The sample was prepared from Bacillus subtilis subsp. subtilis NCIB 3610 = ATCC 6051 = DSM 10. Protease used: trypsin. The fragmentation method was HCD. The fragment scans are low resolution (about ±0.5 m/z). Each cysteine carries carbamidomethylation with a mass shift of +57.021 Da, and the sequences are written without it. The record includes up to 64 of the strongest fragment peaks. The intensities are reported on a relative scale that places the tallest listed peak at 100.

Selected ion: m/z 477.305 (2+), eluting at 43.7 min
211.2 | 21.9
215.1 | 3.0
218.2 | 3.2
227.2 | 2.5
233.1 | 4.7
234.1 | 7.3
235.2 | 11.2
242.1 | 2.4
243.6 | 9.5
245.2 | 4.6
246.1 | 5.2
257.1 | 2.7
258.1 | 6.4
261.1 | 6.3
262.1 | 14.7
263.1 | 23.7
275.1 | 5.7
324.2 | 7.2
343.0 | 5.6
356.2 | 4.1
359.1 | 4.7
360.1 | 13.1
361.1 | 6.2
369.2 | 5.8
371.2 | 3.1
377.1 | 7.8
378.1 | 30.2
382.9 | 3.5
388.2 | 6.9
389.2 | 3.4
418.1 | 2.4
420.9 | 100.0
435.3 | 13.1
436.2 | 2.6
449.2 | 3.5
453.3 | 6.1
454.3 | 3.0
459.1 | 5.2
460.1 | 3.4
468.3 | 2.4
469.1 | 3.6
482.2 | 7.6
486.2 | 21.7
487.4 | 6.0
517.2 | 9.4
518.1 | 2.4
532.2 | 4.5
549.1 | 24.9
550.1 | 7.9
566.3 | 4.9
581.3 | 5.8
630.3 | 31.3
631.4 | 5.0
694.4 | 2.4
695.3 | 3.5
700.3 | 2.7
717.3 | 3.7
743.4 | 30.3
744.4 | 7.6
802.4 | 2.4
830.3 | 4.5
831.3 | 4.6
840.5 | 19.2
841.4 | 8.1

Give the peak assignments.
ion	m/z
y(2)	275.1
y(3)	388.2
y(4)	517.2
y(5)	630.3
y(6)	743.4
y(7)	840.5
y(7)²⁺	420.9
b(2)	211.2
b(3)	324.2
b(5)	566.3
y(2)-H2O	257.1
y(2)-NH3	258.1
y(3)-NH3	371.2
y(4) isotope	518.1
y(5) isotope	631.4
y(6) isotope	744.4
y(7) isotope	841.4

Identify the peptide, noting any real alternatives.
LPLLELQK [99%]